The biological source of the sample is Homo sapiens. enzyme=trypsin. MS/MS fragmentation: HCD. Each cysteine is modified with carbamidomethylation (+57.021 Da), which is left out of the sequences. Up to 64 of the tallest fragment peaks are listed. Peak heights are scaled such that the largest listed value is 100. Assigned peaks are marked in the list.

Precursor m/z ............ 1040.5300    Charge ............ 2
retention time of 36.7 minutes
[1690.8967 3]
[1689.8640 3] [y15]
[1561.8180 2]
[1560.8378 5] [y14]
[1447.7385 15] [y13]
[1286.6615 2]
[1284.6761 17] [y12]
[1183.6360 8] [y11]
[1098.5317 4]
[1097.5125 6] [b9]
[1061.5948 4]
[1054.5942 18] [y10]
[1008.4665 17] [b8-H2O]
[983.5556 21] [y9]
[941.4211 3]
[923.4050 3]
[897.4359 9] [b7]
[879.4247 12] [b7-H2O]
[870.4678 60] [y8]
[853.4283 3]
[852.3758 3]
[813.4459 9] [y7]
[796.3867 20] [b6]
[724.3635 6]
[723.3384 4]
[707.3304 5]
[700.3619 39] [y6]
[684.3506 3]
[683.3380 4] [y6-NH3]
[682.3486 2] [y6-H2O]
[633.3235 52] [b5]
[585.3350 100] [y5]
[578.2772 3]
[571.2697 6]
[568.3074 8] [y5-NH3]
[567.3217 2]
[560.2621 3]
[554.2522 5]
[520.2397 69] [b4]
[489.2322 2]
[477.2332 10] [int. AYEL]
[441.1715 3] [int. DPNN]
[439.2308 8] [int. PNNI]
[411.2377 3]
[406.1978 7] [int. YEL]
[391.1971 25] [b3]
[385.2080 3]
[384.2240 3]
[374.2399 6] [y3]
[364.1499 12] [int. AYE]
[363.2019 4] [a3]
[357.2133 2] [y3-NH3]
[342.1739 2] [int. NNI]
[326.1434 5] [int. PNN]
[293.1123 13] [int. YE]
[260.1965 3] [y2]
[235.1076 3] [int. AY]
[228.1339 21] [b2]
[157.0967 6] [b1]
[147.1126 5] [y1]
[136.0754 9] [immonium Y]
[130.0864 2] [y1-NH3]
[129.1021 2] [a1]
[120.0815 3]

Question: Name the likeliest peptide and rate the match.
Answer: (+43.01)-LAYELYTEALGIDPNNIK
Conf.: 0.99

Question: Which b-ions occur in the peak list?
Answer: b1, b2, b3, b4, b5, b6, b7 and b9.